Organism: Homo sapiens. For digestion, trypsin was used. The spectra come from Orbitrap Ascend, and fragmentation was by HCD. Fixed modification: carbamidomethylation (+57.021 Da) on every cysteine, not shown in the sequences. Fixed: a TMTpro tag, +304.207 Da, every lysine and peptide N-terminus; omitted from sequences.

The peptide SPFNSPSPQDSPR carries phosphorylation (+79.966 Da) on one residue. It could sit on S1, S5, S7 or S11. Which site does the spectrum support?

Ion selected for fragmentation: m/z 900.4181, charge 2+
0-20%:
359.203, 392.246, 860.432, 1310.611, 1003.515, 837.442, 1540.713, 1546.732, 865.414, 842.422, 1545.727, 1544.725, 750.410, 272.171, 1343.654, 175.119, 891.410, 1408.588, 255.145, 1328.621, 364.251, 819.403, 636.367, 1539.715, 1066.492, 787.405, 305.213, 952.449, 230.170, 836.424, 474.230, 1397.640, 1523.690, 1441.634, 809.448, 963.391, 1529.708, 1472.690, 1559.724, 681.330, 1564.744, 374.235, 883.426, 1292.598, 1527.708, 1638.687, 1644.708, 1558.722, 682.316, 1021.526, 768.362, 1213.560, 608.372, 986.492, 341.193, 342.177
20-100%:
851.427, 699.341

It sits on S7: SPFNSPS(ph)PQDSPR. Agreement with b5 at 837.442 and y8 at 963.391 is found for S7 but not for S5. The modification must be on S7, not on S11, to fit y3 at 359.203, y4 at 474.230 and y6 at 699.341. S7 fits b1 at 392.246, b4 at 750.410 and b5 at 837.442; the alternative, S1, fails to.

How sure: confident
Interpreted peaks:
ion	m/z
y1	175.119
y2-NH3	255.145
y2	272.171
cleaved tag	305.213
y3-H2O	341.193
y3-NH3	342.177
y3	359.203
a1	364.251
b1	392.246
y4	474.230
a3	608.372
b3	636.367
y6-H2O	681.330
y6-NH3	682.316
y6	699.341
b4	750.410
y7-H3PO4	768.362
a5	809.448
b5	837.442
precursor-H3PO4(2+)	851.427
y8-H3PO4	865.414
precursor-H2O(2+)	891.410
y9-H3PO4	952.449
y8	963.391
b7-H3PO4	1003.515
y10-H3PO4	1066.492
y11-H3PO4	1213.560
y12-H3PO4	1310.611
b10-H3PO4	1343.654
y12	1408.588
b10	1441.634